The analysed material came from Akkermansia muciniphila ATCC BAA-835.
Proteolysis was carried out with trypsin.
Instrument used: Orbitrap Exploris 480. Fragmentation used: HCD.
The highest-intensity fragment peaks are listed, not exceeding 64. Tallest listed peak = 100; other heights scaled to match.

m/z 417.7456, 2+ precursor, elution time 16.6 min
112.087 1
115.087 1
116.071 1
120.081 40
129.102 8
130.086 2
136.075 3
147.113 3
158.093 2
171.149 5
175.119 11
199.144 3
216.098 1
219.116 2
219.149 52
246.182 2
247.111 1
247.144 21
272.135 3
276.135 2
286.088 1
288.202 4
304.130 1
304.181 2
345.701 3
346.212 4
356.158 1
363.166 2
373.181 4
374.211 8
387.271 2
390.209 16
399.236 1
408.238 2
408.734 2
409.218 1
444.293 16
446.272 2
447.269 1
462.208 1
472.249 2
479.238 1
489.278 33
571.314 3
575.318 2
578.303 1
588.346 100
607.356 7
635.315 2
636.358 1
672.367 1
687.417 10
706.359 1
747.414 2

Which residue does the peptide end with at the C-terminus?
R, arginine.

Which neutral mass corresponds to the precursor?
833.477 Da, calculated as (m/z − 1.00728) × 2.

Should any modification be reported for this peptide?
No, nothing to report.

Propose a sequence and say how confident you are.
FVVVTNR
Estimated confidence: very high, 99%

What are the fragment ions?
y5 588.346, a2 219.149, immonium F 120.081, y4 489.278, b2 247.144, y3 390.209, y1 175.119, y6 687.417, internal VV-CO 171.149, y3-NH3 373.181, b3 346.212, y5-NH3 571.314, internal VV 199.144, y2-NH3 272.135, y1-NH3 158.093, y4-NH3 472.249, internal TN 216.098, immonium R-NH3 112.087

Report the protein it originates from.
Nitroreductase (Amuc_2137, B2UPR8), residues 53 to 59.

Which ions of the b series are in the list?
b2 and b3.

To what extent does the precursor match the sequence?
Compared with the calculated m/z (417.7452), the error amounts to +0.8 ppm.